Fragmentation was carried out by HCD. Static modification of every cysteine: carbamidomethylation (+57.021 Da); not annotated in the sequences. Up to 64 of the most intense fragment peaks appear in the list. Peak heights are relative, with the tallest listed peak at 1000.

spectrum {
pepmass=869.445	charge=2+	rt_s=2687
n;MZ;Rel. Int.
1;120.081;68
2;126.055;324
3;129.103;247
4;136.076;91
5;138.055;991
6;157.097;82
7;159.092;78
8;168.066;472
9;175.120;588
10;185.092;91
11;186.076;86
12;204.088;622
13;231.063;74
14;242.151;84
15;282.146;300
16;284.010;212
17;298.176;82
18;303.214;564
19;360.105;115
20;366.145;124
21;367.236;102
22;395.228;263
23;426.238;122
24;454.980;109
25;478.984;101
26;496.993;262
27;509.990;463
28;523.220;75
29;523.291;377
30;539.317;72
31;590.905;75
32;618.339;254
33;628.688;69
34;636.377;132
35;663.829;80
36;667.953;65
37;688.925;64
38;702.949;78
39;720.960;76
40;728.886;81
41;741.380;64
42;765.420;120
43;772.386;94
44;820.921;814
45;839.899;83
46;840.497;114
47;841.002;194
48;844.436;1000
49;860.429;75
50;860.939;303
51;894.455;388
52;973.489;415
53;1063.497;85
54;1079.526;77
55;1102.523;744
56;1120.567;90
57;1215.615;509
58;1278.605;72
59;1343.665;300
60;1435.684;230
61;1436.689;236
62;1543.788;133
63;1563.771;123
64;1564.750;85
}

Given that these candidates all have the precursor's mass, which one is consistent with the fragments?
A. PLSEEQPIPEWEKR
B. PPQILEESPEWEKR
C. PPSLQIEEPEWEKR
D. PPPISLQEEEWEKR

Answer C: PPSLQIEEPEWEKR. Matches (b and y ions) = 10 for A, 11 for B, 21 for C and 9 for D.

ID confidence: firm
Assigned peaks: 175.120 [y1]; 303.214 [y2]; 618.339 [y4]; 844.436 [y6]; 973.489 [y7]; 1102.523 [y8]; 1215.615 [y9]; 1343.665 [y10]; 728.886 [y11++]; 1543.788 [y12]; 772.386 [y12++]; 820.921 [y13++]; 282.146 [b3]; 395.228 [b4]; 523.291 [b5]; 636.377 [b6]; 765.420 [b7]; 894.455 [b8]; 1120.567 [b10]; 1435.684 [b12]; 1563.771 [b13]; 663.829 [y10-NH3++]; 367.236 [a4]; 860.429 [p-H2O++]; 860.939 [p-NH3++]; 157.097 [PS-CO internal]; 185.092 [PS internal]; 242.151 [LQ internal]; 298.176 [PSL internal]; 426.238 [PSLQ internal]; 159.092 [imm(W)]; 1436.689 [b12 isotope]